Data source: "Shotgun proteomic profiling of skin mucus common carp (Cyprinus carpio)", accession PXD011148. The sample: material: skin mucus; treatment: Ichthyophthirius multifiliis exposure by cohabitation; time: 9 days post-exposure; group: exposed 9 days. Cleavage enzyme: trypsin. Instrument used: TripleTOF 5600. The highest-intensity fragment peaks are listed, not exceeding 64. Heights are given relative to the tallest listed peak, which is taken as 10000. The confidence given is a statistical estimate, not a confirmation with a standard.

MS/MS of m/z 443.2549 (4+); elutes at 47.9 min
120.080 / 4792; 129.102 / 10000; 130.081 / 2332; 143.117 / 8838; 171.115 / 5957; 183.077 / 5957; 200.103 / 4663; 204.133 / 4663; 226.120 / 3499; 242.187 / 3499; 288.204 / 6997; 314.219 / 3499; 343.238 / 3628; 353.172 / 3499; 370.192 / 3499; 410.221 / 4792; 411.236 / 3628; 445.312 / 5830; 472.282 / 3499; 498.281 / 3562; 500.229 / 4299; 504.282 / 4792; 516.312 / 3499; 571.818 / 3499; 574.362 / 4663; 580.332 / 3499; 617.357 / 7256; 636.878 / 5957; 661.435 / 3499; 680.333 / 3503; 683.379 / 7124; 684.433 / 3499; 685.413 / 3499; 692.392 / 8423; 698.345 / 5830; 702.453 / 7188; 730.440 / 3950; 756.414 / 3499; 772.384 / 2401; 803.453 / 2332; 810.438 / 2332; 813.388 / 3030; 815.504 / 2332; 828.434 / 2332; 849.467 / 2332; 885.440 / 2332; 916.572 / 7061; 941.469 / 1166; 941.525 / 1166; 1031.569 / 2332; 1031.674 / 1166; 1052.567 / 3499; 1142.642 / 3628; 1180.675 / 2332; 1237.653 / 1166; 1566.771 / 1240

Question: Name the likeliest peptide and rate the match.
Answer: AVAQQLQDTLKELKGK
Confidence: very likely, 90%

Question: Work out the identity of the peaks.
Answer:
| m/z | ion |
|---|---|
| 129.102 | y(1)-H2O |
| 143.117 | a(2) |
| 171.115 | b(2) |
| 204.133 | y(2) |
| 314.219 | y(3)-H2O |
| 445.312 | y(4) |
| 516.312 | y(9)(2+) |
| 571.818 | y(10)-NH3(2+) |
| 574.362 | y(5) |
| 580.332 | y(10)(2+) |
| 636.878 | y(11)(2+) |
| 684.433 | y(6)-H2O |
| 685.413 | y(6)-NH3 |
| 692.392 | y(12)-NH3(2+) |
| 702.453 | y(6) |
| 756.414 | y(13)-NH3(2+) |
| 803.453 | b(15)-H2O(2+) |
| 916.572 | y(8) |
| 1142.642 | y(10)-NH3 |

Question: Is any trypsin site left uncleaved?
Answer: n = 2; after K11 and K14.

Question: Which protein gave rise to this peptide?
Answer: Vinculin (A0A8C1Q6N3), residues 603 to 618; the same sequence is also encoded elsewhere (other genes: 9).